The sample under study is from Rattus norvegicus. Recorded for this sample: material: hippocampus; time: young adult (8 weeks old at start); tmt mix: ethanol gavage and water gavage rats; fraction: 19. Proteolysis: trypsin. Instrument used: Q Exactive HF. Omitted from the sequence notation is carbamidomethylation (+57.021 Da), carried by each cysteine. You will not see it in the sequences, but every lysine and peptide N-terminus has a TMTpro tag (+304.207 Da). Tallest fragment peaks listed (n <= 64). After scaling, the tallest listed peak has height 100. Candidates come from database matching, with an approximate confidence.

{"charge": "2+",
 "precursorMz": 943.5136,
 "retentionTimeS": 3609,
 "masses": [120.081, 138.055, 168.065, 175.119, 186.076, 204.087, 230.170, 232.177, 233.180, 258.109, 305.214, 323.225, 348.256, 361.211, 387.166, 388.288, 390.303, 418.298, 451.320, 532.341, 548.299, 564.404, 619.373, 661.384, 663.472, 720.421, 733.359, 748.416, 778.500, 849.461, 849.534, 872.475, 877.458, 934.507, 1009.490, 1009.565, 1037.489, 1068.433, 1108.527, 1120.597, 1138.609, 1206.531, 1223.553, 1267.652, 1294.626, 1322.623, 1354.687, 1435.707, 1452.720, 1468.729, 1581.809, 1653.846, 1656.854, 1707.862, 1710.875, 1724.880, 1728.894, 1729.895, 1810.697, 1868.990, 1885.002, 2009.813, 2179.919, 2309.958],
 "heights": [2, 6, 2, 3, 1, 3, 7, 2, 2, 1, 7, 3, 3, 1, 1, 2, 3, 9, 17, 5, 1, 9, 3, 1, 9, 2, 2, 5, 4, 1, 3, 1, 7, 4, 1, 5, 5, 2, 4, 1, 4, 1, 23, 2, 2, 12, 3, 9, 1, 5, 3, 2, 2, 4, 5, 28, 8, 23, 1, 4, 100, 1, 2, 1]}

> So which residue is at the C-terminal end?
Lysine (K).

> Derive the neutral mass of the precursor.
That works out to 1885.013 Da: (m/z − 1.00728) × 2.

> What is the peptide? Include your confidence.
LNSEECADVLK (99%)

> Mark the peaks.
- b8, 1223.553
- y1, 451.320
- b9, 1322.623
- b10, 1435.707
- y3, 663.472
- b1, 418.298
- y2, 564.404
- b5, 877.458
- intact tag, 305.214
- b4, 748.416
- y10, 1468.729
- y6, 1009.565
- b6, 1037.489
- b2, 532.341
- y7, 1138.609
- y4, 778.500
- b7, 1108.527
- p-H2O++, 934.507
- a1, 390.303
- y5, 849.534
- y9, 1354.687
- b3, 619.373
- y8, 1267.652
- a9, 1294.626
- a4, 720.421
- a6, 1009.490
- b8-NH3, 1206.531
- a5, 849.461
- y7-H2O, 1120.597

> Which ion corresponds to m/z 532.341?
The peak at m/z 532.341 comes from b2, that is, the first 2 residues (LN), charge 1+.

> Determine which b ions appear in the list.
b1, b2, b3, b4, b5, b6, b7, b8, b9 and b10.

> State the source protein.
WD repeat domain 11 (Wdr11, A0A8I6ACB1), residues 1100 to 1110; it is shared, with other genes numbering 1.

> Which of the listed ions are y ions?
y1, y2, y3, y4, y5, y6, y7, y8, y9 and y10.